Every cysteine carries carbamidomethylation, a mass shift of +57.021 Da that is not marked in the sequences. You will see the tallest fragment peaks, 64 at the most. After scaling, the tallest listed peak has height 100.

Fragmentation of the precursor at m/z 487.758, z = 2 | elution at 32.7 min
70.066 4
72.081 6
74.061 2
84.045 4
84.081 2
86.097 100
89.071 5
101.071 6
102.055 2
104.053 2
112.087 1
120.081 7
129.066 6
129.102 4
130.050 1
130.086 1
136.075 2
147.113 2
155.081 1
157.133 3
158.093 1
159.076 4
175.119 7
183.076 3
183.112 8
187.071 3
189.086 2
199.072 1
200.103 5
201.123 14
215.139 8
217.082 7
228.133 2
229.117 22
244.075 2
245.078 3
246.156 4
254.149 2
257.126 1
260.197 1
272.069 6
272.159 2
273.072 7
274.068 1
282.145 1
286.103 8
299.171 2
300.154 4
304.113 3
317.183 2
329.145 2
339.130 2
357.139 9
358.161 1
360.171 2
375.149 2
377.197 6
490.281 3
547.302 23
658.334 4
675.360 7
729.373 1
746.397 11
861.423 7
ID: LDAQGIMAR (very high)
Molecular formula: C40H71N13O13S; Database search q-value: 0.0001; Source protein: N-methyl-L-tryptophan oxidase (solA, P58523); Location: 117-125; Observed mass: 973.501 Da
Marked peaks:
| m/z | ion |
|---|---|
| 84.045 | imm Q-17 |
| 86.097 | imm L/I |
| 101.071 | imm Q |
| 104.053 | imm M |
| 112.087 | imm R-17 |
| 158.093 | y1-17 |
| 159.076 | int DA-28 |
| 175.119 | y1 |
| 187.071 | int DA |
| 200.103 | int AQ |
| 201.123 | a2 |
| 229.117 | b2 |
| 246.156 | y2 |
| 257.126 | int AQG |
| 272.159 | a3 |
| 282.145 | b3-18 |
| 299.171 | int QGI |
| 300.154 | b3 |
| 360.171 | y3-17 |
| 377.197 | y3 |
| 490.281 | y4 |
| 547.302 | y5 |
| 658.334 | y6-17 |
| 675.360 | y6 |
| 746.397 | y7 |
| 861.423 | y8 |

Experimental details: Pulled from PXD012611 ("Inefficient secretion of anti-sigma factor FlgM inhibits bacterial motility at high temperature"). Organism of origin: Escherichia coli. Experimental condition: run type: fraction series; material: cells; pool: peptides of all growth temperatures (37°C and 42°C); extract: high pH reversed-phase peptide fraction. Digestion enzyme: trypsin. Instrument of acquisition: Q Exactive.